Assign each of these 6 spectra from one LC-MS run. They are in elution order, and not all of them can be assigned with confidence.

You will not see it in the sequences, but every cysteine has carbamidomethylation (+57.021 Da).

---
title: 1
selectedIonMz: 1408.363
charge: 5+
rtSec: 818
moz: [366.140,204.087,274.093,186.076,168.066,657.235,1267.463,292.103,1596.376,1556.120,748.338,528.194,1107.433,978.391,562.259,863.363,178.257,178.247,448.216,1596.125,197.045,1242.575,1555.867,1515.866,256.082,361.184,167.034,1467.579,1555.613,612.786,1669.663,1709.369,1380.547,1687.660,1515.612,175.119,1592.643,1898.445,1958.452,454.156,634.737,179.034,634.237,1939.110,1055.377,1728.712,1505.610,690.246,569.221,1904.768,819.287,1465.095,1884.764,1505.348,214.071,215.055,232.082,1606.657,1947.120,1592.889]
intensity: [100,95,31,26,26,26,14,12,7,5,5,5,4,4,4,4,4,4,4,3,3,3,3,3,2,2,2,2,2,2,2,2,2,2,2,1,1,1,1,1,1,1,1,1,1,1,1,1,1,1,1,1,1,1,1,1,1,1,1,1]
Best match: no peptide assigned

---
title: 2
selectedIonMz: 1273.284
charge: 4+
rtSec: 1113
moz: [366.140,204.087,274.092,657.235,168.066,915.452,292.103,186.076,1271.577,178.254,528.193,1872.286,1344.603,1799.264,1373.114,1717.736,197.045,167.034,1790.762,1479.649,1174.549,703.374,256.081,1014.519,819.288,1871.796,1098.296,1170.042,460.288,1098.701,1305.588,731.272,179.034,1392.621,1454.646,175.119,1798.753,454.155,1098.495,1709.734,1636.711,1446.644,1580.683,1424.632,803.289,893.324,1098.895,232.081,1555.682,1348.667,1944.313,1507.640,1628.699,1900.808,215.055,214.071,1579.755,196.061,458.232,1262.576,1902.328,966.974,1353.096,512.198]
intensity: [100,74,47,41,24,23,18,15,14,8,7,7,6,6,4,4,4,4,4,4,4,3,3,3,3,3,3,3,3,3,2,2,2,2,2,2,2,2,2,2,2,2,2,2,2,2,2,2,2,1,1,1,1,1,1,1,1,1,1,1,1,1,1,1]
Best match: GLTFQQNASSMCVPDQDTAIR plus an N-glycan near 2750 Da; its composition is open, taking the precursor as the M+1 isotope peak
Reliability: good
Identified fragments:
| m/z | ion |
|---|---|
| 175.12 | y1 +R |
| 460.29 | y4 +TAI |
| 703.37 | y6 +QD |
| 915.45 | y8 +PD |
| 458.23 | y8^2 |
| 1014.52 | y9 +V |
| 1174.55 | y10 +C |
| 1305.59 | y11 +M |
| 1392.62 | y12 +S |
| 1479.65 | y13 +S |
| 1424.63 | b13 |
| 1636.71 | b15 +PD |
| 168.07 | HexNAc-2H2O oxonium |
| 186.08 | HexNAc-H2O oxonium |
| 204.09 | HexNAc oxonium |
| 366.14 | HexHexNAc oxonium |
| 512.20 | HexHexNAcFuc oxonium |
| 528.19 | Hex2HexNAc oxonium |
| 1170.04 | Y0^2 |
| 1271.58 | Y1^2 |
| 1344.60 | Y1+Fuc^2 |
| 1373.11 | Y2^2 |

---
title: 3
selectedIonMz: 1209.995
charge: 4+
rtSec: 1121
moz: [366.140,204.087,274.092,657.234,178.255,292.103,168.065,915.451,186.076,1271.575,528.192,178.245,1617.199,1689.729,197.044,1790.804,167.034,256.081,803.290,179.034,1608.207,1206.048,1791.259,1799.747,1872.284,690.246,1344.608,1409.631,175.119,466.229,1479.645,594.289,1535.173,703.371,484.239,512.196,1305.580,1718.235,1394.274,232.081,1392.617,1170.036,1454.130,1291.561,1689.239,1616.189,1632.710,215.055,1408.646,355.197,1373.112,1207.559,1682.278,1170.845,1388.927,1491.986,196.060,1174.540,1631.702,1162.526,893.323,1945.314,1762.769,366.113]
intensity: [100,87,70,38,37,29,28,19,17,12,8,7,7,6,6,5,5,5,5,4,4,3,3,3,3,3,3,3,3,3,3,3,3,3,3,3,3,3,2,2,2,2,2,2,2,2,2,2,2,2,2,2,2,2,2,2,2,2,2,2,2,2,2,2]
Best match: GLTFQQNASSMCVPDQDTAIR carrying about 2497 Da of N-glycan of unsettled composition, taking the precursor as the M+1 isotope peak
Reliability: good
Identified fragments:
| m/z | ion |
|---|---|
| 175.12 | y1 +R |
| 703.37 | y6 |
| 915.45 | y8 +PD |
| 1174.54 | y10 +CV |
| 1305.58 | y11 +M |
| 1392.62 | y12 +S |
| 1479.65 | y13 +S |
| 168.07 | HexNAc-2H2O oxonium |
| 186.08 | HexNAc-H2O oxonium |
| 204.09 | HexNAc oxonium |
| 366.14 | HexHexNAc oxonium |
| 512.20 | HexHexNAcFuc oxonium |
| 528.19 | Hex2HexNAc oxonium |
| 1170.04 | Y0^2 |
| 1271.58 | Y1^2 |
| 1344.61 | Y1+Fuc^2 |
| 1373.11 | Y2^2 |
| 1454.13 | Y3^2 |
| 1535.17 | Y4^2 |
| 1616.19 | Y5^2 |

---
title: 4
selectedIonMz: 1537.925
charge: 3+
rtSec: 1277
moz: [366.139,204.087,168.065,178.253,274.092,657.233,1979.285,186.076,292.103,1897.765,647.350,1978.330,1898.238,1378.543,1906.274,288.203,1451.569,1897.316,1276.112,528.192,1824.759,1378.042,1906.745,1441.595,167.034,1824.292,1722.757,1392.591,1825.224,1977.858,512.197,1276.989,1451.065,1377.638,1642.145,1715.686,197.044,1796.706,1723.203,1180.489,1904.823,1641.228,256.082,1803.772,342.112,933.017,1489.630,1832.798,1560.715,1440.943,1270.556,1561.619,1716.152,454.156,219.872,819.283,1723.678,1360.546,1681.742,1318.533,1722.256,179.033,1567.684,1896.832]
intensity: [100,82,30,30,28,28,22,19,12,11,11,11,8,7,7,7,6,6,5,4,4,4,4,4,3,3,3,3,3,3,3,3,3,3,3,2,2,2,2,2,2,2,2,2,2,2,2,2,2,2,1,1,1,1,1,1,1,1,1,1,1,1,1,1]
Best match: N[Glycan:HexNAc4Hex5Fuc1NeuAc1]TCNHDEDTWVECEDPFDLR
Reliability: good
PTMs: an N-glycan of composition HexNAc4Hex5Fuc1NeuAc1 on N1 | Formula: C184H279N35O98S2 | Cleavages seen: 4 of 19
Identified fragments:
| m/z | ion |
|---|---|
| 288.20 | y2 +LR |
| 647.35 | y5 +PFD |
| 1180.49 | y9 |
| 1681.74 | y13 |
| 168.07 | HexNAc-2H2O oxonium |
| 186.08 | HexNAc-H2O oxonium |
| 204.09 | HexNAc oxonium |
| 274.09 | NeuAc-H2O oxonium |
| 292.10 | NeuAc oxonium |
| 366.14 | HexHexNAc oxonium |
| 512.20 | HexHexNAcFuc oxonium |
| 528.19 | Hex2HexNAc oxonium |
| 657.23 | HexHexNAcNeuAc oxonium |
| 1378.04 | Y1^2 |
| 1451.07 | Y1+Fuc^2 |
| 1378.54 | Y1^2 M+1 |
| 1451.57 | Y1+Fuc^2 M+1 |

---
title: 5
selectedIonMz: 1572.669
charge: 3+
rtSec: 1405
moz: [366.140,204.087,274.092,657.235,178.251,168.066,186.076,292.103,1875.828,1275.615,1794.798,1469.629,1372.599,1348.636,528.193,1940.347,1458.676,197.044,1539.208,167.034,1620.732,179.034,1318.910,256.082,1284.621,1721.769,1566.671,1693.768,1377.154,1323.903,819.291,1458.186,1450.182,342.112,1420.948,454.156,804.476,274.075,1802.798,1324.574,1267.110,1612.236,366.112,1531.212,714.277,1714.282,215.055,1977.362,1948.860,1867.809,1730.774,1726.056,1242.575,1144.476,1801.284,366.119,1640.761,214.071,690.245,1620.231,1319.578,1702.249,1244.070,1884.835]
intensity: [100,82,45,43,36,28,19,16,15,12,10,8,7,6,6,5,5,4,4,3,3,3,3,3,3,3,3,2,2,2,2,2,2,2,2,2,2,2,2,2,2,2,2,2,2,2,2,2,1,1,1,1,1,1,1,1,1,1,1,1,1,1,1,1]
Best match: no peptide assigned

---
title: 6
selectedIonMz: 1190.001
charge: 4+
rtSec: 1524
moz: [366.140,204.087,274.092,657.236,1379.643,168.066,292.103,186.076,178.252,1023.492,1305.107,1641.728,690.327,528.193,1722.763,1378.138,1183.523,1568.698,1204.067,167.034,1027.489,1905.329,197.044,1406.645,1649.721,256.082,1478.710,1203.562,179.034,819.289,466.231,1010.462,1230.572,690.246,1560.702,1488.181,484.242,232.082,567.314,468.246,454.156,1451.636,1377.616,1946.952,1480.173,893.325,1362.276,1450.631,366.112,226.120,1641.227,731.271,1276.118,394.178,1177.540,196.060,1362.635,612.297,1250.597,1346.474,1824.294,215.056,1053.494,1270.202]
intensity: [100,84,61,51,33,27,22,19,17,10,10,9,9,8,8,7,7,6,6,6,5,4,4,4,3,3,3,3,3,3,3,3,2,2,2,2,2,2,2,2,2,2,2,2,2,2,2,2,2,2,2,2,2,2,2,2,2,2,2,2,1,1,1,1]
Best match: N[Glycan:HexNAc4Hex5Fuc1NeuAc2]VSCPQLEVPVCPSGFQLSCK
Reliability: good
PTMs: an N-glycan of composition HexNAc4Hex5Fuc1NeuAc2 on N1 | Formula: C192H310N34O98S3 | Cleavages seen: 6 of 20
Identified fragments:
| m/z | ion |
|---|---|
| 394.18 | y3 +SCK |
| 1023.49 | y9 |
| 1183.52 | y10 +C |
| 1379.64 | y12 +PV |
| 690.33 | y12^2 |
| 1478.71 | y13 +V |
| 1053.49 | y18^2 |
| 1027.49 | b9 |
| 1010.46 | b9-NH3 |
| 168.07 | HexNAc-2H2O oxonium |
| 186.08 | HexNAc-H2O oxonium |
| 204.09 | HexNAc oxonium |
| 274.09 | NeuAc-H2O oxonium |
| 292.10 | NeuAc oxonium |
| 366.14 | HexHexNAc oxonium |
| 528.19 | Hex2HexNAc oxonium |
| 657.24 | HexHexNAcNeuAc oxonium |
| 1203.56 | Y0^2 |
| 1305.11 | Y1^2 |
| 1378.14 | Y1+Fuc^2 |
| 1406.65 | Y2^2 |
| 1568.70 | Y4^2 |
| 1649.72 | Y5^2 |
| 226.12 | PQ internal |
| 468.25 | PQLE internal |
| 567.31 | PQLEV internal |
| 1204.07 | Y0^2 M+1 |

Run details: The sample originates from Homo sapiens. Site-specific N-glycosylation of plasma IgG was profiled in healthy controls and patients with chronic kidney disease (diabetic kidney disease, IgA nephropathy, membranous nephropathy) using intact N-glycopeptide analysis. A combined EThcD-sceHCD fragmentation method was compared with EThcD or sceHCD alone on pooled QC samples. Protease used: trypsin. The instrument was Orbitrap Fusion Lumos, and the fragmentation method was HCD.